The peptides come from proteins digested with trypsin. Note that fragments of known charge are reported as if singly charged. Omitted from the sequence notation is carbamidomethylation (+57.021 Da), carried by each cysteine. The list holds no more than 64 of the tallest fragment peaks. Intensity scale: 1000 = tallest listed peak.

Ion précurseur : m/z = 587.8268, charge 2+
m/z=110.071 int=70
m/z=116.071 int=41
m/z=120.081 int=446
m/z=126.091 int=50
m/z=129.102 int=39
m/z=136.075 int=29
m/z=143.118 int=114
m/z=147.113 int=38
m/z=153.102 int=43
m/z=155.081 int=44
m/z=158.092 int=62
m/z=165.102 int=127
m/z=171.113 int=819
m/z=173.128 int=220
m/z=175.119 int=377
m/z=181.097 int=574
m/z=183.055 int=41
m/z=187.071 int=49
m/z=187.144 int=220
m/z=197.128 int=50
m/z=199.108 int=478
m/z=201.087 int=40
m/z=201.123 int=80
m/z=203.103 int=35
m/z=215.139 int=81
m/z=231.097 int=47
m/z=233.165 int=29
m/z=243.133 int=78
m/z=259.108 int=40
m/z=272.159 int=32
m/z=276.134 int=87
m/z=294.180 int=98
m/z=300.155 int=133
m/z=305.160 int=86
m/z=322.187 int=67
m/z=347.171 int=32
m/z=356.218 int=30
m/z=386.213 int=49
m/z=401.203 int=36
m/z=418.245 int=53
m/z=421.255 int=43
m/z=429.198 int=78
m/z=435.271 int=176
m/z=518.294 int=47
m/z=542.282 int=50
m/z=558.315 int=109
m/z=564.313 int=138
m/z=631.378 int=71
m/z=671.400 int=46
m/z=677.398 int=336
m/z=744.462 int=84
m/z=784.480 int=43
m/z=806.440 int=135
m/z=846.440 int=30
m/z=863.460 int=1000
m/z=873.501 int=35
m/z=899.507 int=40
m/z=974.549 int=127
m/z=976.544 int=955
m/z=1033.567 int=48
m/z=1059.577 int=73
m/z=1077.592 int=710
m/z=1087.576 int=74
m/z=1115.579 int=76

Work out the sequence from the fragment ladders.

Precursor (2+) at m/z 587.8268: neutral mass 1173.639 Da.

Stepping through the y ions from the C-terminus, beginning from water plus a proton (19.018):
y1 175.119: +156.101 = R
y2 322.187: +147.068 = F
y3 435.271: +113.084 = L/I
y4 564.313: +129.042 = E
y5 677.398: +113.085 = L/I
y6 806.440: +129.042 = E
y7 863.460: +57.020 = G
y8 976.544: +113.084 = L/I
y9 1077.592: +101.048 = T
Final y -> MH+: 97.05 = P

Match: PTLGEIELFR, calculated mass 1173.639 Da. Note that the steps do not separate L from I.

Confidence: 0.99
Annotated peaks: 120.081 [imm(F)] | 158.092 [y1-NH3] | 171.113 [a2] | 175.119 [y1] | 181.097 [b2-H2O] | 187.071 [int GE] | 187.144 [int TL-CO] | 197.128 [int TL-H2O] | 199.108 [b2] | 215.139 [int TL] | 243.133 [int EI] | 272.159 [int TLG] | 294.180 [b3-H2O] | 300.155 [int LGE] | 305.160 [y2-NH3] | 322.187 [y2] | 356.218 [int IEL] | 401.203 [int TLGE] | 418.245 [y3-NH3] | 429.198 [int GEIE] | 435.271 [y3] | 564.313 [y4] | 677.398 [y5] | 806.440 [y6] | 846.440 [y7-NH3] | 863.460 [y7] | 976.544 [y8] | 1059.577 [y9-H2O] | 1077.592 [y9]